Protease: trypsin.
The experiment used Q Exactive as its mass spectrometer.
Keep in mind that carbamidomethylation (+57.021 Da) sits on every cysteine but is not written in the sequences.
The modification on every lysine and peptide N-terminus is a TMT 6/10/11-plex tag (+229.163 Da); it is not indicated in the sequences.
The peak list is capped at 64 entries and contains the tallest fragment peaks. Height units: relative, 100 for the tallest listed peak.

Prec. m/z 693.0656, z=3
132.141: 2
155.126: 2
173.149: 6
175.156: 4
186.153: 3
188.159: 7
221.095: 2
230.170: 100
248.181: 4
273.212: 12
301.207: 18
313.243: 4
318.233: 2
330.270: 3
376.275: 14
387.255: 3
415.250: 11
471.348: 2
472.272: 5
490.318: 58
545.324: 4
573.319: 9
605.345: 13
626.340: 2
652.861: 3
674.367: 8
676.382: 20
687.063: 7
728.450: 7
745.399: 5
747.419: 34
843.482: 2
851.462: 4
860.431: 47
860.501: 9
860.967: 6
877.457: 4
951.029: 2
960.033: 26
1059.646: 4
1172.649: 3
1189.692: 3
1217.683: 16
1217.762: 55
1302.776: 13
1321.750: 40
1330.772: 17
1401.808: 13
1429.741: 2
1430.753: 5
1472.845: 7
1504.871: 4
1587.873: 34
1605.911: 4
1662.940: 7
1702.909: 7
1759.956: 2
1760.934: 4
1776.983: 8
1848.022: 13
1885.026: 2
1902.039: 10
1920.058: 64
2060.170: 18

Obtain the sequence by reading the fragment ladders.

Taking the precursor at m/z 693.0656 with its charge of 3+, we get a neutral mass of 2076.175 Da.

Starting from water plus a proton (19.018), the y series reads from the C-terminus:
y1 376.275: +357.257 = K(+229.16)
y2 490.318: +114.043 = N
y3 605.345: +115.027 = D
y4 676.382: +71.037 = A
y5 747.419: +71.037 = A
y6 860.501: +113.082 = L/I
y7 1217.762: +357.261 = K(+229.16)
y? 1504.871: +287.109 = a gap that could be T + W
y? 1605.911: +101.040 = T
y? 1662.940: +57.029 = G
y? 1776.983: +114.043 = N
From: last y ion; to: whole peptide (MH+); difference: 300.20 = A with the terminal +229.16

b ladder (N-terminus first), start = proton (1.007):
b1 301.207: +300.200 = A with the terminal +229.16
b2 415.250: +114.043 = N
b3 472.272: +57.022 = G
b4 573.319: +101.047 = T
b5 674.367: +101.048 = T
b6 745.399: +71.032 = A
b7 860.431: +115.032 = D
b8 1217.683: +357.252 = K(+229.16)
b9 1330.772: +113.089 = L/I
b10 1401.808: +71.036 = A
b11 1472.845: +71.037 = A
b12 1587.873: +115.028 = D
The gap from the last b ion to the whole peptide (MH+, less water) is 471.30, which corresponds to a gap that could be K(+229.16) + N

Match = ANGTTADKIAADNK, mass (calc.) = 2076.178 Da. The ladders do not distinguish L from I.

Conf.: 99%
Annotated peaks: 230.170 = tag ion | 490.318 = y2+ | 1217.762 = y7+ | 860.431 = b7+ | 1587.873 = b12+ | 747.419 = y5+ | 676.382 = y4+ | 301.207 = b1+ | 1330.772 = b9+ | 1217.683 = b8+ | 376.275 = y1+ | 605.345 = y3+ | 1401.808 = b10+ | 1302.776 = a9+ | 273.212 = a1+ | 415.250 = b2+ | 860.501 = y6+ | 573.319 = b4+ | 1776.983 = y13+ | 674.367 = b5+ | 1472.845 = b11+ | 687.063 = p-H2O+++ | 1662.940 = y12+ | 472.272 = b3+ | 745.399 = b6+ | 545.324 = a4+ | 1605.911 = y11+ | 1504.871 = y10+ | 851.462 = b13++ | 1189.692 = a8+ | 387.255 = a2+ | 471.348 = internal KI | 1759.956 = y13-NH3+ | 843.482 = y6-NH3+